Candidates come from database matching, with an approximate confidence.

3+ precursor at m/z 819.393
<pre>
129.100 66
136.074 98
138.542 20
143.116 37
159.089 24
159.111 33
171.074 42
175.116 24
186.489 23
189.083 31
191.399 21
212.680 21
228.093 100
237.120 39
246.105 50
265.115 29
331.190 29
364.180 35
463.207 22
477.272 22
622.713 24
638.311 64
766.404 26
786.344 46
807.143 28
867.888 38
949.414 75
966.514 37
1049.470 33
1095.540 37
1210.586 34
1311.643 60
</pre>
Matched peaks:
| m/z | ion |
|---|---|
| 175.12 | y1 +R |
| 638.31 | y6 |
| 766.40 | y7 +K |
| 966.51 | y9 +SL |
| 1210.59 | y11 +DE |
| 1311.64 | y12 +T |
| 867.89 | y15++ +YEM |
| 949.41 | y16++ +Y |
| 1049.47 | y18++ +SL |
| 189.08 | b2 +ST |
| 246.11 | b3 +G |
| 171.07 | b2-H2O |
| 228.09 | b3-H2O |
| 364.18 | int. SLY |
| 136.07 | immonium Y |
First choice: STGISLYYEMTDESLKSFTGAR, 60%; else other, 40%
Observed mass: 2455.157 Da

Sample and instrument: Taxonomy: Arabidopsis thaliana. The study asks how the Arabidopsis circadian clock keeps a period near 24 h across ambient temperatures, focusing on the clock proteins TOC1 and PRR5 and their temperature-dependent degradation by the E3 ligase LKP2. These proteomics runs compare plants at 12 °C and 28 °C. The peptides result from digestion with trypsin. Mass spectrometer Orbitrap Exploris 480, fragmentation HCD.